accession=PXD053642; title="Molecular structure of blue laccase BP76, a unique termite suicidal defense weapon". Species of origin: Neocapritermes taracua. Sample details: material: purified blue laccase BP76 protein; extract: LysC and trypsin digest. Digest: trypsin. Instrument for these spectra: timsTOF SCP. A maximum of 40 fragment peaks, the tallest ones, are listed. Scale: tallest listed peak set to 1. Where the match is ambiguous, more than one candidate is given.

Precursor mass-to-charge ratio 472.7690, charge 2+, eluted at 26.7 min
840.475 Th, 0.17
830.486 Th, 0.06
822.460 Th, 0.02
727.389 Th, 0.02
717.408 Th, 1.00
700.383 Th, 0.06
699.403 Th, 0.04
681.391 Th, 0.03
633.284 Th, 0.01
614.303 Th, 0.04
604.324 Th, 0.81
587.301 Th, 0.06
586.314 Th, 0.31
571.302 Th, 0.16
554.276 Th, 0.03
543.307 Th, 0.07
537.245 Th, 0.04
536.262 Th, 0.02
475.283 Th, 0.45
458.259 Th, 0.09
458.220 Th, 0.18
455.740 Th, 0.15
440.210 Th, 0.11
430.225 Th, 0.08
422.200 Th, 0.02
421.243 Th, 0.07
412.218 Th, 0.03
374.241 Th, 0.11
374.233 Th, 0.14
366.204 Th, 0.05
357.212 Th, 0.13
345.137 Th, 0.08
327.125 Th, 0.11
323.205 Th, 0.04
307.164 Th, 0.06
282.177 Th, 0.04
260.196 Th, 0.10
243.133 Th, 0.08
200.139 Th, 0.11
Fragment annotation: 260.196 -> y2 +LK, 374.241 -> y3 +N, 475.283 -> y4 +T, 604.324 -> y5 +E, 717.408 -> y6 +L, 830.486 -> y7 +L, 571.302 -> b5, 357.212 -> y3-17, 458.259 -> y4-17, 586.314 -> y5-18, 587.301 -> y5-17, 699.403 -> y6-18, 700.383 -> y6-17, 323.205 -> b3-18, 554.276 -> b5-17, 200.139 -> a2, 543.307 -> a5, 243.133 -> int(LE), 327.125 -> int(ETN-18), 345.137 -> int(ETN), 458.220 -> int(LETN)
Likeliest peptide: NLLETNLK
Probability: 99%
PTMs: none
Molecular formula: C41H73N11O14
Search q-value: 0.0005
From protein: Laccase BP76 (A0A0S3AND7)
Precursor neutral mass: 943.523 Da